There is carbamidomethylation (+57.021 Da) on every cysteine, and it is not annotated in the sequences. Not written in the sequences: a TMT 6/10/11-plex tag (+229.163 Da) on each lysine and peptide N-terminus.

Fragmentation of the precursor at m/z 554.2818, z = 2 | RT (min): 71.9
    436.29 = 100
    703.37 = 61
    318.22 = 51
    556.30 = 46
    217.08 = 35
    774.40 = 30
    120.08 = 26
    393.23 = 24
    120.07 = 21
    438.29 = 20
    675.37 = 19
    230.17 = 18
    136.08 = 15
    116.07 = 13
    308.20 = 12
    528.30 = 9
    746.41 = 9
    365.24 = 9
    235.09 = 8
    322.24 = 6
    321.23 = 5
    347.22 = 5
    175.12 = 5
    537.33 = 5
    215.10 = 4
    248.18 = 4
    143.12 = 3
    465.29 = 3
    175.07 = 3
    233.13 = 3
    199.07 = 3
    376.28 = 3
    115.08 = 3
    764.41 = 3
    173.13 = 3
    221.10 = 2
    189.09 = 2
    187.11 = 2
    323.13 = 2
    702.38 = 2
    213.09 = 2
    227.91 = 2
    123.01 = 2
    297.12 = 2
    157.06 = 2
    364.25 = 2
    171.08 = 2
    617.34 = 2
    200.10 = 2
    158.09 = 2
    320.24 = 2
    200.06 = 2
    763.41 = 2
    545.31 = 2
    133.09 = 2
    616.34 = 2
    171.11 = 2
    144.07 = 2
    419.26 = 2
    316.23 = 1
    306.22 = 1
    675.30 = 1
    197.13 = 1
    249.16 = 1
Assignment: YYFAVDT
Posterior probability: 0.95
Alternatives: none in contention
PTMs: only the fixed ones
Molecular formula: C51[13C]4H75N8[15N]O15
Theoretical neutral mass: 1106.5487 Da
Error: +0.3 ppm
Matched intensity: 53%
Cleavage: one end was not made by the enzyme
Order not shown by the fragments: none
Labelled peaks: 120.07 = y1, 235.09 = y2, 393.23 = b1, 556.30 = b2, 703.37 = b3, 774.40 = b4, 217.08 = y2-H2O, 365.24 = a1, 528.30 = a2, 675.37 = a3, 746.41 = a4, 143.12 = AV-CO internal, 171.11 = AV internal, 187.11 = VD-CO internal, 215.10 = VD internal, 120.08 = immonium F, 136.08 = immonium Y, 230.17 = intact tag

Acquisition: Sample source (organism): Homo sapiens. Experimental condition: strain: HEK293; material: cell lysate; treatment: anti-myc co-immunoprecipitation (PMP22 bait); extract: anti-myc immunoprecipitate; method: TMT 6-plex, MudPIT LC-MS/MS. The digest was prepared with trypsin. These are HCD spectra.